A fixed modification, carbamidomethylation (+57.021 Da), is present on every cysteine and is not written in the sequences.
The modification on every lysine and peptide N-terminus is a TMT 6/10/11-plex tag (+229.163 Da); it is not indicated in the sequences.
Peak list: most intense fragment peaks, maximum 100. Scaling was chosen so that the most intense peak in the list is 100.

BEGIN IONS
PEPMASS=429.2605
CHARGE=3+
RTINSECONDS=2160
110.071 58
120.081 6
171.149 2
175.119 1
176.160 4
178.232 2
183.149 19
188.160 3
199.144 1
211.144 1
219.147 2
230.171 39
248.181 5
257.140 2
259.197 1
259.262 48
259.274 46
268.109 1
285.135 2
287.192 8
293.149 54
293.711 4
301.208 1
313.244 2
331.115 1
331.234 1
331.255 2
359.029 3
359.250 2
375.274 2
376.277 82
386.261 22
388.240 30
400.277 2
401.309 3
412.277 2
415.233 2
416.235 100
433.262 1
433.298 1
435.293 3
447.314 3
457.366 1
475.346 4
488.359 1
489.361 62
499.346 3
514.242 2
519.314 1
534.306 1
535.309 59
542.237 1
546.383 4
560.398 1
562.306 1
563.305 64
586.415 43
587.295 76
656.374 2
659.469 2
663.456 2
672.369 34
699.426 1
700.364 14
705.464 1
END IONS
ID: GEFHPIK
Match confidence: 0.99
Formula: C55[13C]8H98N12[15N]2O14; Calculated mass: 1284.7596 Da; Precursor error: +0.1 ppm; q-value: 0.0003; Organism: Bacillus subtilis; Order not fixed by the main ion series: none
Fragment matches: 416.235 b(2) | 376.277 y(1) | 563.305 b(3) | 489.361 y(2) | 535.309 a(3) | 110.071 imm H | 586.415 y(3) | 230.171 intact tag | 672.369 a(4) | 388.240 a(2) | 183.149 internal PI-CO | 700.364 b(4) | 287.192 b(1) | 120.081 imm F | 293.711 y(3)++ | 359.250 y(1)-NH3 | 257.140 internal FH-CO | 285.135 internal FH | 259.197 a(1) | 211.144 internal PI | 705.464 y(4)-H2O

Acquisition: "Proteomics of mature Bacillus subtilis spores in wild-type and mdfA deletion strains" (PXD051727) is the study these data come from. Sample: Bacillus subtilis PY79. Proteins were subjected to digestion with trypsin. The mass spectrometer used for acquisition was Orbitrap Fusion.